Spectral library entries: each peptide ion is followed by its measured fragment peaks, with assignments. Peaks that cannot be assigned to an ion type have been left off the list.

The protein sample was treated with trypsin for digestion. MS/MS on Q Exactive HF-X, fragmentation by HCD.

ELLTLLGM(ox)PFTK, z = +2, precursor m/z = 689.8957
120.083	63	Imm-F
147.115	132	y(1)
199.183	115	internal LL-CO
215.142	999	a(2)
225.127	157	b(2)-H2O
227.179	113	internal LL
243.137	951	b(2)
248.164	119	y(2)
328.227	97	a(3)
338.212	133	b(3)-H2O
346.181	74	internal PFT
439.260	530	b(4)-H2O
457.271	217	b(4)
492.288	701	y(4)
552.344	189	b(5)-H2O
570.356	102	b(5)
632.349	305	y(6)-CH4SO
639.324	91	y(5)
696.347	918	y(6)
745.435	436	y(7)-CH4SO
809.432	749	y(7)
922.517	343	y(8)
959.569	291	y(9)-CH4SO
1023.566	440	y(9)
1072.652	106	y(10)-CH4SO
1136.655	125	y(10)
Probability: 0.99

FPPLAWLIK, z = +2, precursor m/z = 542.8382
120.083	433	Imm-F
129.104	67	y(1)-H2O
130.088	64	y(1)-NH3
147.114	128	y(1)
183.151	53	internal PL-CO
211.147	32	internal PL
217.136	624	a(2)
245.132	241	b(2)
258.125	20	internal AW
260.199	51	y(2)
282.184	66	internal PLA
308.203	17	internal PPL
371.210	44	internal LAW
373.285	34	y(3)
379.235	24	internal PPLA
420.776	194	y(7)++
468.266	127	internal PLAW
469.303	639	y(8)++
484.299	27	internal LAWL
559.370	65	y(4)
581.353	208	internal PLAWL
630.404	105	y(5)
678.406	55	internal PPLAWL
694.442	99	internal PLAWLI
743.495	64	y(6)
840.545	999	y(7)
937.593	41	y(8)
Probability: 0.99

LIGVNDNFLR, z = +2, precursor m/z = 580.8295
120.082	999	Imm-F
175.121	179	y(1)
199.183	468	a(2)
227.178	133	b(2)
284.200	55	b(3)
524.285	111	y(9)++
549.318	84	y(4)
778.393	144	y(6)
877.456	58	y(7)
934.485	478	y(8)
1047.568	59	y(9)
Probability: 0.90